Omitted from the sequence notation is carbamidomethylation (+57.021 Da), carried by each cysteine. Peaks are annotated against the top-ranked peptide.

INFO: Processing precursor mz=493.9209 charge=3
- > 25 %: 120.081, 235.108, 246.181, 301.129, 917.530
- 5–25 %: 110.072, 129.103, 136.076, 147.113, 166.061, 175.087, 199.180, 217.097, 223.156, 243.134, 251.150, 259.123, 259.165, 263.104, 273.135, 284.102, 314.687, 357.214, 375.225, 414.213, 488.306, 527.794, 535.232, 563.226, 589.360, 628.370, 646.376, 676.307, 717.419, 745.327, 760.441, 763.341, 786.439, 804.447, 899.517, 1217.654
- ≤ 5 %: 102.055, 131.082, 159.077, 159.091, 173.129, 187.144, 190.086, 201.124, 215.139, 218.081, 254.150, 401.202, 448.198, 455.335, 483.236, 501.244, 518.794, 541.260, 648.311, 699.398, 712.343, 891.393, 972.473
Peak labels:
147.11 → y1
246.18 → y2
375.23 → y3
488.31 → y4
589.36 → y5
646.38 → y6
717.42 → y7
804.45 → y8
917.53 → y9
527.79 → y10²⁺
1217.65 → y11
263.10 → b2
563.23 → b4
676.31 → b5
763.34 → b6
891.39 → b8
129.10 → y1-H2O
357.21 → y3-H2O
628.37 → y6-H2O
314.69 → y6-H2O²⁺
699.40 → y7-H2O
786.44 → y8-H2O
899.52 → y9-H2O
518.79 → y10-H2O²⁺
745.33 → b6-H2O
235.11 → a2
535.23 → a4
648.31 → a5
131.08 → int(SA-CO)
159.08 → int(SA)
173.13 → int(LS-CO)
187.14 → int(TI-CO)
201.12 → int(LS)
215.14 → int(TI)
223.16 → int(HL-CO)
243.13 → int(IE)
251.15 → int(HL)
273.14 → int(YH-CO)
301.13 → int(YH)
401.20 → int(GTIE)
414.21 → int(YHL)
448.20 → int(FYH)
501.24 → int(YHLS)
102.06 → imm. E
110.07 → imm. H
120.08 → imm. F
136.08 → imm. Y
Match: DFYHLSAGTIEVK, probability 0.99
Mods: none; Elemental formula: C68H102N16O21; Precursor error: +0.2 ppm; Intensity explained: 85%; From protein: Mitochondrial outer membrane protein porin (SMACR_05582, A0A8S8ZFN7); Position in protein: 20-32; Observed mass: 1478.741 Da; Order not fixed by the main ion series: D1-F2

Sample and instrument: The sample comes from Sordaria macrospora. Recorded for this sample: strain: R19027 (wild type); genotype: wild type; genome: PRJNA391581; material: mycelium; time: 7 days; medium: BMM liquid medium; method: trypsin digestion, pH 8. Digestion of the proteins employed trypsin.